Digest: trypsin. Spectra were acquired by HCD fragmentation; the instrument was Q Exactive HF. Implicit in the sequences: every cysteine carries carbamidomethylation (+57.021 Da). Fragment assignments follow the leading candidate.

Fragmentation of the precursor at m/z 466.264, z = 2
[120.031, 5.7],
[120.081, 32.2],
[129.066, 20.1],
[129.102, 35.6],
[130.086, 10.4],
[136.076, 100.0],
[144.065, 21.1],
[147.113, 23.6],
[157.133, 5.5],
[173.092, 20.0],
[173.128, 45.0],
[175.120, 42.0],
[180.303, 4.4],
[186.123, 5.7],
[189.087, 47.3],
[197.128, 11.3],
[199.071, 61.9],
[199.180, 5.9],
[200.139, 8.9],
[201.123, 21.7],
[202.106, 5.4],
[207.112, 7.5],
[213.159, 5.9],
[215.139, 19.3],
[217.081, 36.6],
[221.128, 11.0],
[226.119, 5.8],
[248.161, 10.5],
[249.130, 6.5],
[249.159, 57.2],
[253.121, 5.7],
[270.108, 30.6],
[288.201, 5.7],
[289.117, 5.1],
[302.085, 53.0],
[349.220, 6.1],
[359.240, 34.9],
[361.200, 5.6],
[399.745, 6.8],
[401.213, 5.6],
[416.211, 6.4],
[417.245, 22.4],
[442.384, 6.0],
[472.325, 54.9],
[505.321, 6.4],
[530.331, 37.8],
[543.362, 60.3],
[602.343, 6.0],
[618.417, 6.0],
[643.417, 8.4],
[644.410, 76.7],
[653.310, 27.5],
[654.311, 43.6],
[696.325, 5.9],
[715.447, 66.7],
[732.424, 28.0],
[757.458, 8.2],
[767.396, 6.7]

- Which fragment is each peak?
  175.12 = y1; 288.20 = y2; 359.24 = y3; 472.33 = y4; 543.36 = y5; 644.41 = y6; 715.45 = y7; 217.08 = b2; 349.22 = y7-H2O 2+; 399.75 = y8-H2O 2+; 199.07 = b2-H2O; 270.11 = b3-H2O; 189.09 = a2

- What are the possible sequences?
  DTATAIALR 0.99